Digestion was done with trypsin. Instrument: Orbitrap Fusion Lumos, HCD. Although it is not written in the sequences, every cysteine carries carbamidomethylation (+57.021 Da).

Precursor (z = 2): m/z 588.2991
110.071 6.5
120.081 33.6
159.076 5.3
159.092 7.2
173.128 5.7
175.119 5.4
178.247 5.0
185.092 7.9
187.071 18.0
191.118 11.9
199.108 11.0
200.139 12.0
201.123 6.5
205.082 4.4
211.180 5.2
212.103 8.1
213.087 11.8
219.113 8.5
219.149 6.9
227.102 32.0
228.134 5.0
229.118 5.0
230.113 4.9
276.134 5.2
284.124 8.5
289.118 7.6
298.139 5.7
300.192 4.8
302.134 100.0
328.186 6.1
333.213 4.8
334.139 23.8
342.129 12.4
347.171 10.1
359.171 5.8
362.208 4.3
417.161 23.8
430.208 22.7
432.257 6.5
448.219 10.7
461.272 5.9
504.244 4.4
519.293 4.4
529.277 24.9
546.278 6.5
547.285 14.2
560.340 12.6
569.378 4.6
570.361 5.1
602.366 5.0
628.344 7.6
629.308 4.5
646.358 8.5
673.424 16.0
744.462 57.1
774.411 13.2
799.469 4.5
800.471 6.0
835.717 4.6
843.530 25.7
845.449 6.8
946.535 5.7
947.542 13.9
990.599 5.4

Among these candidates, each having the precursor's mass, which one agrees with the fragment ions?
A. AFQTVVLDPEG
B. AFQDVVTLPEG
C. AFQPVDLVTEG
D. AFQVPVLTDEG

A. Matched b and y ions: 9 for A, 4 for B, 3 for C and 3 for D.

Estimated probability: 99%
Peak annotations:
| m/z | ion |
|---|---|
| 205.082 | y2 |
| 302.134 | y3 |
| 417.161 | y4 |
| 629.308 | y6 |
| 219.113 | b2 |
| 347.171 | b3 |
| 448.219 | b4 |
| 547.285 | b5 |
| 646.358 | b6 |
| 187.071 | y2-H2O |
| 284.124 | y3-H2O |
| 430.208 | b4-H2O |
| 529.277 | b5-H2O |
| 628.344 | b6-H2O |
| 191.118 | a2 |
| 519.293 | a5 |
| 173.128 | int TV-CO |
| 185.092 | int DP-CO |
| 199.108 | int PE-CO |
| 201.123 | int TV |
| 212.103 | int QT-H2O |
| 213.087 | int DP |
| 227.102 | int PE |
| 229.118 | int LD |
| 230.113 | int QT |
| 276.134 | int FQ |
| 300.192 | int TVV |
| 328.186 | int VLD |
| 342.129 | int DPE |
| 120.081 | Imm-F |